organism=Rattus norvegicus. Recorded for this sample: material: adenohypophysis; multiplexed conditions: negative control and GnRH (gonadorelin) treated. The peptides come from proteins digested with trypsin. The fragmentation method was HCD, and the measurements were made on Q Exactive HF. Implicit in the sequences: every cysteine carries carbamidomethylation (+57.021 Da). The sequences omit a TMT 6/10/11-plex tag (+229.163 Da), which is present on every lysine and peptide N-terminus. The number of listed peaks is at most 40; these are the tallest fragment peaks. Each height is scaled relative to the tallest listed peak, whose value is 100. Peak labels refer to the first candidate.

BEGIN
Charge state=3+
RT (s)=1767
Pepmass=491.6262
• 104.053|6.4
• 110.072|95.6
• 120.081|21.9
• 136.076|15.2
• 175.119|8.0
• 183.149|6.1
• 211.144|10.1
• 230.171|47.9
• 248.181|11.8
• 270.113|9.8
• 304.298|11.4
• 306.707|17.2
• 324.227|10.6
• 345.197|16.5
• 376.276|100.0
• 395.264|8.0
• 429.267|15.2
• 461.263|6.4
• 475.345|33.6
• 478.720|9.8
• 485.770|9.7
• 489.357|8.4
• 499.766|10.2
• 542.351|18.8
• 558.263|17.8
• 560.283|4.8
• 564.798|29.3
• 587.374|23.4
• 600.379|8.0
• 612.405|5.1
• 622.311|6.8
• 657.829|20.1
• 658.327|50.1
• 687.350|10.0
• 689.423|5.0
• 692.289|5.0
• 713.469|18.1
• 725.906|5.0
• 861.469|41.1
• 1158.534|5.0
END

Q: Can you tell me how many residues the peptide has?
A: Peptide length = 9 residues.

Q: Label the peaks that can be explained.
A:
  110.072 immonium H
  120.081 immonium F
  230.171 intact tag
  306.707 y_3(2+)
  376.276 y_1
  429.267 b_2
  475.345 y_2
  499.766 b_7(2+)
  542.351 b_3
  612.405 y_3
  689.423 b_4
  861.469 b_6

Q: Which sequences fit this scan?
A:
- QALFGDHVK	firm